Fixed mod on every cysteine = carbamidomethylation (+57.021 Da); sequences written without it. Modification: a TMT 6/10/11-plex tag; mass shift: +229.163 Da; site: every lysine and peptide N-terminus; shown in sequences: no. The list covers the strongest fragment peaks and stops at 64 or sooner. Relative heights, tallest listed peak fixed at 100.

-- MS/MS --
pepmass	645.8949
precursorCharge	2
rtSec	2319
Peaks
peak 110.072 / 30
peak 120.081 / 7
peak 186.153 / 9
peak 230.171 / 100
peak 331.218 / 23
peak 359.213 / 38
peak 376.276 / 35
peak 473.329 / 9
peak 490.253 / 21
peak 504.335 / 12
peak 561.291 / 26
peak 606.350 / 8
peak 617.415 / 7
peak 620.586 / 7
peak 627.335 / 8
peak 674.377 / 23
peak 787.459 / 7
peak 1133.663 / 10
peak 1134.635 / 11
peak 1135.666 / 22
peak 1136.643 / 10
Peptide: EMALLQK
Match probability: 99%
Could also be: none found
PTMs: only the fixed ones
Formula: C52[13C]8H105N11[15N]2O15S
Calculated monoisotopic mass: 1289.7783 Da
Error: -2.4 ppm
Bond coverage: 6 of 6
Source protein: Synaptonemal complex protein 3 (sycp3, Q1RLP7)
Order not shown by the fragments: none
Annotation:
whole tag: 230.17
b1: 359.21
y1: 376.28
b3: 561.29
b4: 674.38
a1: 331.22
b2: 490.25
y2: 504.34
b5: 787.46
y3: 617.42

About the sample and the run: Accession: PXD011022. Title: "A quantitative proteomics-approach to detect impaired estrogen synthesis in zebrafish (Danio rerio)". The sample was taken from Danio rerio. Sample details: material: testis; time: 21 days exposure. Proteins were cut into peptides with trypsin. The data come from Q Exactive.